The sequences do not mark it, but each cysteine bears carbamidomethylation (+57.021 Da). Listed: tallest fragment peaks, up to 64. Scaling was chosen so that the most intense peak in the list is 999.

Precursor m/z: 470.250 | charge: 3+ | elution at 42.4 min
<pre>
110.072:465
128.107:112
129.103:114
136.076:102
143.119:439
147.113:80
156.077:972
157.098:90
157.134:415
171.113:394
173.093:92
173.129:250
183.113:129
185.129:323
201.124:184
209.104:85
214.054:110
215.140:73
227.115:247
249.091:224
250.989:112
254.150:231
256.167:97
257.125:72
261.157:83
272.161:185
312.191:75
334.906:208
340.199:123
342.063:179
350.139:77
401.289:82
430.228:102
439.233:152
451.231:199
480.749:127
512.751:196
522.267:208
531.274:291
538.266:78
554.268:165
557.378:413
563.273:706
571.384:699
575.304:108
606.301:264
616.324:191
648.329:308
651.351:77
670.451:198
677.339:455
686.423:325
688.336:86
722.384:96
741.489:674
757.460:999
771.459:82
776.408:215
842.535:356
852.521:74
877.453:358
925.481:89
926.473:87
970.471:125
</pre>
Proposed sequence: LGITM[+15.9949]TVAHELAH
ID confidence: confident, 99%
Other candidates: none
Mods: oxidation on M5
Elemental formula: C61H101N17O19S
Intensity explained: 47%
Bond coverage: 11 of 12
Protein match: Endoplasmic reticulum aminopeptidase 1 (ERAP1, Q9NZ08)
Taxon: Homo sapiens
Observed mass: 1407.728 Da
Annotation: 156.08 [y1] | 227.12 [y2] | 340.20 [y3] | 606.30 [y5] | 677.34 [y6] | 776.41 [y7] | 877.45 [y8] | 439.23 [y8^2+] | 512.75 [y9^2+] | 563.27 [y10^2+] | 648.33 [y12^2+] | 171.11 [b2] | 209.10 [y2-H2O] | 451.23 [y4-H2O] | 430.23 [y8-H2O^2+] | 480.75 [y9-CH4SO^2+] | 531.27 [y10-CH4SO^2+] | 554.27 [y10-H2O^2+] | 616.32 [y12-CH4SO^2+] | 143.12 [a2] | 254.15 [int GIT-H2O] | 272.16 [int GIT] | 350.14 [int TM[+15.9949]T] | 110.07 [immonium H]

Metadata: Derived from Homo sapiens. Fragmentation | HCD.